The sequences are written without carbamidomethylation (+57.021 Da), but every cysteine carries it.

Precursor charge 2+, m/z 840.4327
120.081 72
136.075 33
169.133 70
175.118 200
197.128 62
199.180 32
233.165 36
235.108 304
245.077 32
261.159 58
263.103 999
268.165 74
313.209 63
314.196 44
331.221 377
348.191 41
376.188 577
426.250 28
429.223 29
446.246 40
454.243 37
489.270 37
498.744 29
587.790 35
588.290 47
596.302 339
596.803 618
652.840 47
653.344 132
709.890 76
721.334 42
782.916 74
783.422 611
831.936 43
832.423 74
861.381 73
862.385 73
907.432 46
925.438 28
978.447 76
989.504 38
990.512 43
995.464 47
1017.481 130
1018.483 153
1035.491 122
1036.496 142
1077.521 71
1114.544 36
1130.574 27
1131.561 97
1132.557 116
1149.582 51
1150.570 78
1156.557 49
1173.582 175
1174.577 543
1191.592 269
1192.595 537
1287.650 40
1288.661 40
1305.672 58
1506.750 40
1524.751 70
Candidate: DFLIPVAWYEDRR
ID confidence: 99%
Modified residues: none; Calculated mass: 1678.8467 Da; Mass error: +2.4 ppm; Share of listed intensity explained: 58%; Bonds covered: 8 of 12; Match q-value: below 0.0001; Source protein: Homogentisate 1,2-dioxygenase (Hgd, O09173); Measured neutral mass: 1678.851 Da
Labelled peaks:
175.118  y1
331.221  y2
446.246  y3
995.464  y7
1191.592  y9
596.302  y9^2
652.840  y10^2
782.916  y12^2
263.103  b2
376.188  b3
489.270  b4
313.209  y2-18
314.196  y2-17
429.223  y3-17
721.334  y5-17
978.447  y7-17
1077.521  y8-17
1173.582  y9-18
1174.577  y9-17
587.790  y9-17^2
1287.650  y10-17
235.108  a2
348.191  a3
169.133  internal PV-28
197.128  internal PV
233.165  internal FL-28
245.077  internal ED
261.159  internal FL
268.165  internal PVA
454.243  internal PVAW
120.081  imm(F)
136.075  imm(Y)
588.290  y9-17^2 13C
1288.661  y10-17 13C

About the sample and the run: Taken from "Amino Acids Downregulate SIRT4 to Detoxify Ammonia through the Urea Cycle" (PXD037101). This one is from Mus musculus. Sample details: material: liver; extract: carbamyl-lysine peptide immunoenrichment. Digestion enzyme: trypsin. Instrument and fragmentation method: Orbitrap Fusion Lumos, HCD.